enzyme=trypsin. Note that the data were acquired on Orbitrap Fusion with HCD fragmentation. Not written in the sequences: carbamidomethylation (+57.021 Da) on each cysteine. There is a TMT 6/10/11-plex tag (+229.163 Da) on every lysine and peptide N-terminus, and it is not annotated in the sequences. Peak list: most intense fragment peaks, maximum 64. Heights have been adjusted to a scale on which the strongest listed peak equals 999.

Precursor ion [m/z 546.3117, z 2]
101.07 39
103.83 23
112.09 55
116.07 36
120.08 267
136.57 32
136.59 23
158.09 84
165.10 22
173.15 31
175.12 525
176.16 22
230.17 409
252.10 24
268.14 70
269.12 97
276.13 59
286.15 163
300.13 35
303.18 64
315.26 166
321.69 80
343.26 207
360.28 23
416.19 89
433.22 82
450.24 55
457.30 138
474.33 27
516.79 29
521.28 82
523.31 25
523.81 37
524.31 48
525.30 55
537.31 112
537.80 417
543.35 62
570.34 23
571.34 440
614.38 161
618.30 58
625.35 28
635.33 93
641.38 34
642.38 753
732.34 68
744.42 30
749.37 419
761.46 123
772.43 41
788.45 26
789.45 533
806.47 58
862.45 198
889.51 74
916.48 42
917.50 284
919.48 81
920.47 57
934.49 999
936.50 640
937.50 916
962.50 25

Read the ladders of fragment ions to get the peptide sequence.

Precursor m/z 546.3117 at 2+ works out to 1090.609 Da neutral mass.

The y series goes from the C-terminus, and its starting value is water plus a proton (19.018):
y1 175.12: +156.10 = R
y2 303.18: +128.06 = Q
y3 450.24: +147.06 = F
y4 521.28: +71.04 = A
y5 635.33: +114.05 = N
y6 749.37: +114.04 = N
Gap between the last y ion and the whole peptide (MH+): 342.25 = L/I with the terminal +229.16

b fragments, read from the N-terminus, starting with one proton (1.007):
b1 343.26: +342.25 = L/I with the terminal +229.16
b2 457.30: +114.04 = N
b3 571.34: +114.04 = N
b4 642.38: +71.04 = A
b5 789.45: +147.07 = F
b6 917.50: +128.05 = Q
Difference between MH+ less water and the last b ion: 156.11 = R

The matched peptide is INNAFQR, calculated mass 1090.609 Da. Telling L from I takes more than these masses.

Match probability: 99%
Peak assignments: 101.07 imm Q | 112.09 imm R-NH3 | 120.08 imm F | 158.09 y1-NH3 | 175.12 y1 | 230.17 intact tag | 276.13 int. FQ | 286.15 y2-NH3 | 300.13 int. NNA | 303.18 y2 | 315.26 a1 | 343.26 b1 | 433.22 y3-NH3 | 450.24 y3 | 457.30 b2 | 521.28 y4 | 537.31 precursor-H2O++ | 537.80 precursor-NH3++ | 543.35 a3 | 571.34 b3 | 614.38 a4 | 618.30 y5-NH3 | 625.35 b4-NH3 | 635.33 y5 | 642.38 b4 | 732.34 y6-NH3 | 749.37 y6 | 761.46 a5 | 789.45 b5 | 889.51 a6 | 917.50 b6